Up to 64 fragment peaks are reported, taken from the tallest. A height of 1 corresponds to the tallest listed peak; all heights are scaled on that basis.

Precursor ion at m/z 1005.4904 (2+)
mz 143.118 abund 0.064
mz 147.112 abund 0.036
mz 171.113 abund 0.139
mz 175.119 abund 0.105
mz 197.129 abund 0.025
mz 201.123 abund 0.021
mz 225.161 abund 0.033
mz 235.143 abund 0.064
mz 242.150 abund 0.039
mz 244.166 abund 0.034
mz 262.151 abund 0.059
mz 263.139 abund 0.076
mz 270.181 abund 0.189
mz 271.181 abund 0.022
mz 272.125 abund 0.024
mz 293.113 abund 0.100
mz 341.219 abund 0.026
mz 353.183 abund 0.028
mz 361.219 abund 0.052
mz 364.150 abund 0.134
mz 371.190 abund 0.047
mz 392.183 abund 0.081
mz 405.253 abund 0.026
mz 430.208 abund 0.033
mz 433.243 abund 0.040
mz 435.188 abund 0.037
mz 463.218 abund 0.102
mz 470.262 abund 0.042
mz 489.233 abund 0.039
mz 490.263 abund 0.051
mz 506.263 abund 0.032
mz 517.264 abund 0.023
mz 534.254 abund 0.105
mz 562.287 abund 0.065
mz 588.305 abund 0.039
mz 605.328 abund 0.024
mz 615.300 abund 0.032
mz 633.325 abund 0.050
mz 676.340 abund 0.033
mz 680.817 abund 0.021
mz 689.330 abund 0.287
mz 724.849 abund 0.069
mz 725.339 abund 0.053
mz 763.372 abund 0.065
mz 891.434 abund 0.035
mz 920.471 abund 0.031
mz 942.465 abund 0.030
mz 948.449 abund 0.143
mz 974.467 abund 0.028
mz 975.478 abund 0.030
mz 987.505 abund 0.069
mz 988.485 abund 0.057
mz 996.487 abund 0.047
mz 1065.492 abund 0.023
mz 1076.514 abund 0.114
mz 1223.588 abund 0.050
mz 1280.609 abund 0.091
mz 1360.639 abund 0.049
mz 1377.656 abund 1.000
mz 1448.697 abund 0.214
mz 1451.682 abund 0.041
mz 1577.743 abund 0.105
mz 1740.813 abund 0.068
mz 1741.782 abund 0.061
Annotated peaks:
ion	m/z
y1 +R	175.119
y2 +S	262.151
y3 +V	361.219
y4 +E	490.263
y5 +W	676.340
y6 +S	763.372
y7 +Q	891.434
y8 +G	948.449
y9 +Q	1076.514
y10 +F	1223.588
y11 +G	1280.609
y12 +P	1377.656
y12^2	689.330
y13 +A	1448.697
y13^2	724.849
y14 +E	1577.743
y15 +Y	1740.813
b2 +AV	171.113
b3 +V	270.181
b4 +Y	433.243
b5 +E	562.287
b6 +A	633.325
y12-NH3	1360.639
y12-NH3^2	680.817
a2	143.118
a4	405.253
a6	605.328
parent-H2O^2	996.487
int VY-CO	235.143
int VY	263.139
int YE	293.113
int YEA	364.150
int VYE	392.183
int PGFQ	430.208
int VYEA	463.218
Top hit: AVVYEAPGFQGQSWEVSR [almost certain, 99%]
Modified residues: none
Calculated monoisotopic mass: 2008.9643 Da
Observed mass: 2008.966 Da

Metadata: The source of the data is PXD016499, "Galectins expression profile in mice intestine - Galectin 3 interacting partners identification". This one is from Mus musculus. Recorded for this sample: strain: C57BL/6; material: jejunum enterocytes. Enzymatic digestion was performed using trypsin. The experiment used HCD for fragmentation.